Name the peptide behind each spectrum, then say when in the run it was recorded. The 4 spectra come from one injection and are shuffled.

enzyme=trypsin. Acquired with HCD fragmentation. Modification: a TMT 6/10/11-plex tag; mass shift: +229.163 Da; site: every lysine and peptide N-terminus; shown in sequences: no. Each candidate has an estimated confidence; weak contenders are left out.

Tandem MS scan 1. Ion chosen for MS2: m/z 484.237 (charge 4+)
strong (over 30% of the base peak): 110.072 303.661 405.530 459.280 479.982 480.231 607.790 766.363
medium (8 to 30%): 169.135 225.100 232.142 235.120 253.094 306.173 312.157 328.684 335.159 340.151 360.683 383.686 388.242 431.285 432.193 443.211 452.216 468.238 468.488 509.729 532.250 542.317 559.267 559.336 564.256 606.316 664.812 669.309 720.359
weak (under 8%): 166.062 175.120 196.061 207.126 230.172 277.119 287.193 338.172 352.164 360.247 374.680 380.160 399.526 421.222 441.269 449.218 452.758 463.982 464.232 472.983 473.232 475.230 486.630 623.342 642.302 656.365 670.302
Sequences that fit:
1) GTAM(ox)NPVDHPHGGGEGR (confidence 99%)
Matched peaks:
y1: 175.120
y2: 232.142
y5: 475.230
y6: 532.250
y7: 669.309
y7 2+: 335.159
y8: 766.363
y8 2+: 383.686
y9 2+: 452.216
y10 2+: 509.729
y11 2+: 559.267
y12 2+: 607.790
y12 3+: 405.530
y13 2+: 664.812
b1: 287.193
b2: 388.242
b3: 459.280
b4: 606.316
b5: 720.359
y8-H2O 2+: 374.680
y9-H2O 2+: 443.211
b3-H2O: 441.269
b4-CH4SO: 542.317
b5-CH4SO: 656.365
a2: 360.247
a3: 431.285
parent-CH4SO 4+: 468.238
parent-NH3 4+: 479.982
internal HP-CO: 207.126
internal DH-CO: 225.100
internal HP: 235.120
internal DH: 253.094
internal PVD: 312.157
internal VDH: 352.164
internal PVDH: 449.218
Imm-H: 110.072
tag ion: 230.172
parent-CH4SO 4+ isotope: 468.488
parent-NH3 4+ isotope: 480.231
tR = 19.8 min

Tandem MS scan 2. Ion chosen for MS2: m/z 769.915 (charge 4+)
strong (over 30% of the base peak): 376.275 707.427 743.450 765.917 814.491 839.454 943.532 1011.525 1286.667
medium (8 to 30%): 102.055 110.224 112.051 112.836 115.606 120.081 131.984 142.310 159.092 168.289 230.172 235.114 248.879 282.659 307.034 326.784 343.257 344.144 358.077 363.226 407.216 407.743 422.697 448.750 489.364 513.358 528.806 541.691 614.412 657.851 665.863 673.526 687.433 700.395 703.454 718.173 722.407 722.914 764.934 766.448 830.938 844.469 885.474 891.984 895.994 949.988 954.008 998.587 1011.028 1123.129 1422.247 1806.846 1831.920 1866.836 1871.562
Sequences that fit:
1) GLLTEAELDDIFSIQNLMHPAYK (confidence 90%)
Matched peaks:
y1: 376.275
y4: 707.427
y9 2+: 665.863
y10 2+: 722.407
y11 2+: 765.917
y12 2+: 839.454
y13 2+: 895.994
y15 2+: 1011.028
b3: 513.358
b4: 614.412
b5: 743.450
b6: 814.491
b7: 943.532
b10: 1286.667
y12-NH3 2+: 830.938
internal LDD: 344.144
Imm-E: 102.055
Imm-F: 120.081
tag ion: 230.172
y10 2+ isotope: 722.914
y15 2+ isotope: 1011.525
tR = 47.0 min

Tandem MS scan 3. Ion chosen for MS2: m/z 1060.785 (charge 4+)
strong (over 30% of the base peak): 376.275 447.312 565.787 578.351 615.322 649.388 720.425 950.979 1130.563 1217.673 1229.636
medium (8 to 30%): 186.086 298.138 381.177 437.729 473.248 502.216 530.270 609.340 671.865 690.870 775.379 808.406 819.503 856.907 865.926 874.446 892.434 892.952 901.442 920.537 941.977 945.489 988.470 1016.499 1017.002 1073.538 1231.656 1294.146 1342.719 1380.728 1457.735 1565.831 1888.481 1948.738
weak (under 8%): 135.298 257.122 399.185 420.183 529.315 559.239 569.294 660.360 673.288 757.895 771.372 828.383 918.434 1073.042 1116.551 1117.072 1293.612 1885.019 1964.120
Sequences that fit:
1) AEVMDVANAVLDGTDAVMLSAETAAGQYPAETVAAMAK (confidence 90%)
Matched peaks:
y1: 376.275
y2: 447.312
y3: 578.351
y4: 649.388
y5: 720.425
y6: 819.503
y7: 920.537
y10: 1217.673
y10 2+: 609.340
y11: 1380.728
y11 2+: 690.870
y13: 1565.831
b3: 529.315
b4: 660.360
b5: 775.379
b6: 874.446
b7: 945.489
b9: 1130.563
b10: 1229.636
b11: 1342.719
b12: 1457.735
internal AN: 186.086
internal ANA: 257.122
internal PAE: 298.138
internal PAET: 399.185
internal AGQY: 420.183
internal PAETVA: 569.294
tR = 52.5 min

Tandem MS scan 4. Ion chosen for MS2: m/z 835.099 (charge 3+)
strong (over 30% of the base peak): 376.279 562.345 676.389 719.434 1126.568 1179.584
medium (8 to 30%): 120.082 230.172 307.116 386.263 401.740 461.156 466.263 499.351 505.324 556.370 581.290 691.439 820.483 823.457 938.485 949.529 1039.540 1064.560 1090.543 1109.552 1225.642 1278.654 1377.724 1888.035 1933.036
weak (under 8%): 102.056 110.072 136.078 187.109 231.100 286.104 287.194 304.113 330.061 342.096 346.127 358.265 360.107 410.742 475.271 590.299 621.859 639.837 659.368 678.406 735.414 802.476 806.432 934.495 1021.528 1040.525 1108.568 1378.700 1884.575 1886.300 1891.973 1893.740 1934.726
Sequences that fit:
1) GVLGYTEDDVVSTDFNGEK (confidence 99%)
Matched peaks:
y1: 376.279
y2: 505.324
y3: 562.345
y4: 676.389
y5: 823.457
y6: 938.485
y7: 1039.540
y8: 1126.568
y9: 1225.642
b1: 287.194
b2: 386.263
b3: 499.351
b4: 556.370
b5: 719.434
b6: 820.483
b7: 949.529
b8: 1064.560
b9: 1179.584
b10: 1278.654
b11: 1377.724
y4-NH3: 659.368
y5-NH3: 806.432
y7-H2O: 1021.528
y8-H2O: 1108.568
y8-NH3: 1109.552
b6-H2O: 802.476
a2: 358.265
a5: 691.439
internal VS: 187.109
internal TE: 231.100
internal EDD-H2O: 342.096
internal TED: 346.127
internal EDD: 360.107
internal TEDD: 461.156
Imm-E: 102.056
Imm-F: 120.082
Imm-Y: 136.078
tag ion: 230.172
tR = 37.0 min